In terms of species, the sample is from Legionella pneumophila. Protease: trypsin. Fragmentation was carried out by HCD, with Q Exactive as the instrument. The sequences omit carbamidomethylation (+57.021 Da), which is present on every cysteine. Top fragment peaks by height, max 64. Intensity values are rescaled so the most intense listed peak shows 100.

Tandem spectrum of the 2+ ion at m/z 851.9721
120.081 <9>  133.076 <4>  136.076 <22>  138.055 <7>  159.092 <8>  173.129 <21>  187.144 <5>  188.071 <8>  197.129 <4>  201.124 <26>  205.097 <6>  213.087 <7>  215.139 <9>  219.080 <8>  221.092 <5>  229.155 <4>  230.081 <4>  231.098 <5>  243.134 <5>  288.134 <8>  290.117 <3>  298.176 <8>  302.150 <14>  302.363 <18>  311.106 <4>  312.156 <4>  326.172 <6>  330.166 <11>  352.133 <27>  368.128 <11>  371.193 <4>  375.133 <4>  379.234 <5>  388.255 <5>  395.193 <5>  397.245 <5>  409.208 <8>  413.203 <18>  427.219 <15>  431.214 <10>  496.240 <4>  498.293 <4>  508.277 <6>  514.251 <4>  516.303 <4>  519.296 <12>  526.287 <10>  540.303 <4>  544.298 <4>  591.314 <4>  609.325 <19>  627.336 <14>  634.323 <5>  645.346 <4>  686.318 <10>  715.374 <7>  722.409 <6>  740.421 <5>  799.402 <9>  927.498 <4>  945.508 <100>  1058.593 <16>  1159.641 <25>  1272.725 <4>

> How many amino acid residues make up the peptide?
15 residues in total.

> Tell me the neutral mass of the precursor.
1701.930 Da, calculated as (m/z − 1.00728) × 2.

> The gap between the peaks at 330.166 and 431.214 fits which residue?
Here the gap is 101.048, a match for threonine (T) with its residue mass of 101.048.

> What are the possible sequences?
SLETLTIPTLDMQIK
Est. probability: 99%

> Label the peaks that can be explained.
a2 (173.129) | int. TL-CO (187.144) | int. TL-H2O (197.129) | b2 (201.124) | int. ET-H2O (213.087) | int. TL (215.139) | int. ET (231.098) | int. LE (243.134) | b3-H2O (312.156) | b3 (330.166) | int. DMQ (375.133) | y3 (388.255) | b4-H2O (413.203) | int. PTLD (427.219) | b4 (431.214) | a5 (516.303) | y4 (519.296) | b5-H2O (526.287) | b5 (544.298) | b6-H2O (627.336) | y5 (634.323) | b6 (645.346) | int. PTLDMQ (686.318) | b7-H2O (740.421) | y8-H2O (927.498) | y8 (945.508) | y9 (1058.593) | y10 (1159.641) | y11 (1272.725)

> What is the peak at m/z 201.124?
The annotation at m/z 201.124 is b2, which stands for the first 2 residues (SL), charge 1+.

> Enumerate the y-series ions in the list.
y3, y4, y5, y8, y9, y10 and y11.

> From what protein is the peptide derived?
Dot/Icm type IV secretion system effector LegC3/PpeA (legC3, A0AAP3HGB2), residues 463 to 477 (shared; other genes: 4).